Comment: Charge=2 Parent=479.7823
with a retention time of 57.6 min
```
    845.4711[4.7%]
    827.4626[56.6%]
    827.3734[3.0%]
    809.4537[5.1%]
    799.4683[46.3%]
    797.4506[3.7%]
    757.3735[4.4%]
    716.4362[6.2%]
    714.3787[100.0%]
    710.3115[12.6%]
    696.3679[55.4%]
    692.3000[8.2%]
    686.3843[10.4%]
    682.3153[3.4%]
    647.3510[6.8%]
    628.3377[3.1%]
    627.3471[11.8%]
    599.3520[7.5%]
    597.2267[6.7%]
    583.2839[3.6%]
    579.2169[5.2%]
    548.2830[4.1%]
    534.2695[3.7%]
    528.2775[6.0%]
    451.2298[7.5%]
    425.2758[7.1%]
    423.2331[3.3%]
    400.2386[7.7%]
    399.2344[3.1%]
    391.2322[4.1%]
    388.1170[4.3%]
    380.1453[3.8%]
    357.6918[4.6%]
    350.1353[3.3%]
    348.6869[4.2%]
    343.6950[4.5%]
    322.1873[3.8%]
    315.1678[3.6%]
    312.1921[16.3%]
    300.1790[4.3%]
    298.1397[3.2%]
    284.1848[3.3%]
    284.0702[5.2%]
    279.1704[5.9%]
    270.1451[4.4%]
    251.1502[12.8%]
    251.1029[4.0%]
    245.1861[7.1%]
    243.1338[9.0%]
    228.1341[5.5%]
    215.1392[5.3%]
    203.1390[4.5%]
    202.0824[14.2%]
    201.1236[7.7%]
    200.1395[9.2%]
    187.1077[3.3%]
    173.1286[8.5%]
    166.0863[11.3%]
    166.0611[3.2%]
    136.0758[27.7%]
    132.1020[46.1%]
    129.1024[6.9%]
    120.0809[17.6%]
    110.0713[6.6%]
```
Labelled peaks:
- y1+ +L, 132.10
- y2+ +I, 245.19
- y6+, 716.44
- y7+ +E, 845.47
- b2+ +IE, 243.13
- b3+ +R, 399.23
- b4+ +E, 528.28
- b5+ +V, 627.35
- b6+ +S, 714.38
- b6++, 357.69
- b7+ +I, 827.46
- b6-H2O+, 696.37
- b6-H2O++, 348.69
- b7-H2O+, 809.45
- a2+, 215.14
- a5+, 599.35
- a6+, 686.38
- a7+, 799.47
- int(SI-CO), 173.13
- int(VS), 187.11
- int(SI), 201.12
Top hit: IEREVSIL
Est. probability: 0.99
Modified residues: none | Formula: C42H75N11O14 | Precursor mass error: +0.6 ppm | Intensity explained: 59% | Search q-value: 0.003 | Precursor neutral mass: 957.550 Da

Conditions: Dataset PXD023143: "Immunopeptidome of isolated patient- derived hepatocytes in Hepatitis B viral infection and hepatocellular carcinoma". Sample: Homo sapiens. Recorded for this sample: extract: HLA-I bound peptides (immunoprecipitation). There was no protease digestion in this experiment. Mass spectrometer: Orbitrap Fusion Lumos. Fragmentation method: HCD.